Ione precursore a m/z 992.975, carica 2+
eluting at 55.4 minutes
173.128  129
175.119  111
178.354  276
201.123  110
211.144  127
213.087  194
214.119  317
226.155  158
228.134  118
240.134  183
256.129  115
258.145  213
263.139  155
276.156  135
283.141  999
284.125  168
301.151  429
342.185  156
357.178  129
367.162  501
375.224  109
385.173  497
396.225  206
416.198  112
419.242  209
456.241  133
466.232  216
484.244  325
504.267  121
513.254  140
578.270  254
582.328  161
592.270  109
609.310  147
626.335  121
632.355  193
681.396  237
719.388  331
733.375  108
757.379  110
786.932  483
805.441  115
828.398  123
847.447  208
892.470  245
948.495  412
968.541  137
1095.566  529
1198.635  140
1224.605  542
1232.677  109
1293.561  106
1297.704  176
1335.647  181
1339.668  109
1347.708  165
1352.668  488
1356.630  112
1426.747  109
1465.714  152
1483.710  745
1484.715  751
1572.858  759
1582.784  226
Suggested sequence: ETATVMQEFTQSGGVRPF
P(correct): 99%
Modifications: none
Molecular formula: C86H133N23O29S
Explained intensity: 44%
Labelled peaks: 213.09 b2-H2O, 214.12 int(GGV), 263.14 y2, 284.13 b3-H2O, 301.15 int(SGGV), 385.17 b4-H2O, 419.24 y3, 484.24 b5-H2O, 632.36 y6, 719.39 y7, 847.45 y8, 948.50 y9, 1095.57 y10, 1224.61 y11, 1335.65 y12-NH3, 1352.67 y12, 1483.71 y13, 1484.72 y13 M+1, 1582.78 y14

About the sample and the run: The sample comes from Arabidopsis thaliana. Sample details: material: whole seedlings; time: 11 days old. The proteins had been digested by trypsin. The peptide ions were fragmented by HCD; the mass spectrometer was Orbitrap Fusion Lumos.